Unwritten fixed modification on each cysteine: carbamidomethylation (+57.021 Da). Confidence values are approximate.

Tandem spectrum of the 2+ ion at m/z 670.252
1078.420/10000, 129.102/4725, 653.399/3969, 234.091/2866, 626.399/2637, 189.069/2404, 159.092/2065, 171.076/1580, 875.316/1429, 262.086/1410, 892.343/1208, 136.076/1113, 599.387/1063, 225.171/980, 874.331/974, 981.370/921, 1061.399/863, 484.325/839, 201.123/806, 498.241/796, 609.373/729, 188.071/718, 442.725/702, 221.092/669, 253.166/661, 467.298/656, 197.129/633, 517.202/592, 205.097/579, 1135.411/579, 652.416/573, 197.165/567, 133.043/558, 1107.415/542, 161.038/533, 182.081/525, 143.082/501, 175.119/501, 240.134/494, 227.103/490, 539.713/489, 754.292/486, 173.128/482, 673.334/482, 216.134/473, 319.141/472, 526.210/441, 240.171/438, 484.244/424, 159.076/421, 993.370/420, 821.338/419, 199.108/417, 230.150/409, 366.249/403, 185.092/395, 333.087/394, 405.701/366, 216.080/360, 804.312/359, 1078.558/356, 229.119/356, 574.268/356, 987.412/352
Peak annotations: 205.097 [y1 +W]; 319.141 [y2 +N]; 821.338 [y6]; 981.370 [y7 +C]; 1078.420 [y8 +P]; 539.713 [y8^2]; 262.086 [b2 +CT]; 804.312 [b6]; 1135.411 [b9 +GCN]; 1061.399 [y8-NH3]; 133.043 [a1]; 234.091 [a2]; 1107.415 [a9]; 159.092 [W immonium]
Candidate: CTPCREGCNW (prob. 0.99)
Mods: only the fixed ones; Backbone bonds with an ion: 6 of 9; Protein: NADH dehydrogenase [ubiquinone] flavoprotein 1, mitochondrial (nuo-1, Q17880); Location: 393-402; Organism: Caenorhabditis elegans; Measured neutral mass: 1338.489 Da; Order taken from the database: C1-T2, R5-E6, G7-C8

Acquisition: Sample: Caenorhabditis elegans. Sample conditions: strain: syp-4::ha(ie29); gfp::cosa-1(meIs8); genotype: HA-tagged SYP-4, GFP-tagged COSA-1; material: meiotic nuclei from germline; time: young adult (48 hours after L1); medium: peptone-enriched nematode growth medium with E. coli OP50; treatment: bait: anti-HA antibody (SYP-4::HA); extract: anti-HA immunoprecipitation, in-gel digestion. The protein sample was treated with chymotrypsin for digestion.